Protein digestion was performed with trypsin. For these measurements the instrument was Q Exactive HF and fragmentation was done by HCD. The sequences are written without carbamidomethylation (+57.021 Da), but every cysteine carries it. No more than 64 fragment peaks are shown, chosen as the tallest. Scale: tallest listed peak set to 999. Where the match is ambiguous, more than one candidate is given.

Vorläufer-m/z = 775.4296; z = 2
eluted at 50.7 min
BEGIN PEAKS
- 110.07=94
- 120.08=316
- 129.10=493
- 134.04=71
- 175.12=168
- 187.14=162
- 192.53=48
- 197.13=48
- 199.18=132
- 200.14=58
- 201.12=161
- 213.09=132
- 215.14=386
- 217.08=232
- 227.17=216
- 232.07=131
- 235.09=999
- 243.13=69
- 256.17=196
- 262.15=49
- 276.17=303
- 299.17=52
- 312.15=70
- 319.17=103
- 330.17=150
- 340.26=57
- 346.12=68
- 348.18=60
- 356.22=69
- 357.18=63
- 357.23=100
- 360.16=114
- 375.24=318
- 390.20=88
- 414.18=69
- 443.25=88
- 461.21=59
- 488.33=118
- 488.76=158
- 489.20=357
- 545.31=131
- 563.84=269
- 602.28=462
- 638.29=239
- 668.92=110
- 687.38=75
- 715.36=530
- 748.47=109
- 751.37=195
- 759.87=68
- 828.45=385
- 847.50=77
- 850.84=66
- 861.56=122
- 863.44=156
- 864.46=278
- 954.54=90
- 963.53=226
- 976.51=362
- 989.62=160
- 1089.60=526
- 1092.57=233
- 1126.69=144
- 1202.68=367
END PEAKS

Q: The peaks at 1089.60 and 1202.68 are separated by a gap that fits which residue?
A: Observed difference: 113.08. Matching residue: leucine or isoleucine (L/I). Residue mass: 113.08.

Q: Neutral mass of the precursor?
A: M = (m/z − 1.00728) × 2 = 1548.845 Da.

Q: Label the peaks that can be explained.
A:
- 134.04: y1
- 235.09: y2
- 348.18: y3
- 963.53: y8
- 276.17: b2
- 375.24: b3
- 863.44: b7
- 976.51: b8
- 488.76: b8²⁺
- 1089.60: b9
- 545.31: b9²⁺
- 1202.68: b10
- 217.08: y2-H2O
- 330.17: y3-H2O
- 443.25: y4-H2O
- 357.23: b3-H2O
- 312.15: VPD internal
- 340.26: LLL internal
- 356.22: ELL internal
- 360.16: PDF internal
- 390.20: FEL internal
- 489.20: PDFE internal
- 602.28: PDFEL internal
- 715.36: PDFELL internal
- 120.08: immonium F

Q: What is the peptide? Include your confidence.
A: FKVPDFELLLLTD, confident, 99%

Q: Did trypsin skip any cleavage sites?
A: After K2; 1 in total.

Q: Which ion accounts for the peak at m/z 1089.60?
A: m/z 1089.60: b9, the first 9 residues (FKVPDFELL), charge 1+.